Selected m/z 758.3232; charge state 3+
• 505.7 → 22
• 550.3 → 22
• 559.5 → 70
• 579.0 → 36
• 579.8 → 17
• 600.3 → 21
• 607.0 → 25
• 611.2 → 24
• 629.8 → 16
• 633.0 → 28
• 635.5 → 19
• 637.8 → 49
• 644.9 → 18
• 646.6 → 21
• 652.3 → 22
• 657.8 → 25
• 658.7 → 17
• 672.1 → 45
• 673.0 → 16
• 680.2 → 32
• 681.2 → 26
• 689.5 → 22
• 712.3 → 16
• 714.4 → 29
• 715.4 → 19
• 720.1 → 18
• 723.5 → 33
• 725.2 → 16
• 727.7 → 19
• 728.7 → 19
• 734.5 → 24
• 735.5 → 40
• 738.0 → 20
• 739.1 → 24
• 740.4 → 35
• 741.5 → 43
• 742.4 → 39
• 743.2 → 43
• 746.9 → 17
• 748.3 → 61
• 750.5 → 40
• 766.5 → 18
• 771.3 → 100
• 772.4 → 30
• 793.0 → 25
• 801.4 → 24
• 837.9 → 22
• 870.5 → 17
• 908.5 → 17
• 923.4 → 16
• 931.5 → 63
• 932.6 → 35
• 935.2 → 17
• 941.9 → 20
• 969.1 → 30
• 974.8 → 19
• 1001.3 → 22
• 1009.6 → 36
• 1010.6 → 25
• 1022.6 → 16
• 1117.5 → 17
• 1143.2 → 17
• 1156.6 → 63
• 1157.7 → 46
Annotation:
- y6, 771.3
- y8++, 559.5
- y7, 931.5
- b9, 1156.6
- b9 isotope, 1157.7
- b10++, 672.1
- b9++, 579.0
- b8, 1009.6
- y7 isotope, 932.6
- y6 isotope, 772.4
- y5, 714.4
- y9++, 633.0
- b8 isotope, 1010.6
- b13++, 837.9
- y8, 1117.5
Call: M[Oxidation]LFSHDYVFWC[Carbamidomethyl]GDFNYR - 0.90
PTMs: oxidation on M1 and carbamidomethylation on C11 | Calculated monoisotopic mass: 2271.9506 Da | Share of listed intensity explained: 35% | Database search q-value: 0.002 | From protein: Synaptojanin-1 (Synj1, Q8CHC4) | Residues: 718-734 | Organism: Mus musculus

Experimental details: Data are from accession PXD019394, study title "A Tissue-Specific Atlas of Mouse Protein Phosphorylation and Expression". The sample originates from Mus musculus. Recorded for this sample: run type: fraction series; material: brain; extract: whole proteome, in-gel tryptic digest; fraction: 4. The proteins had been digested by trypsin. Recorded with CID fragmentation (instrument: LTQ Orbitrap). Fragment tolerance: 0.5 m/z.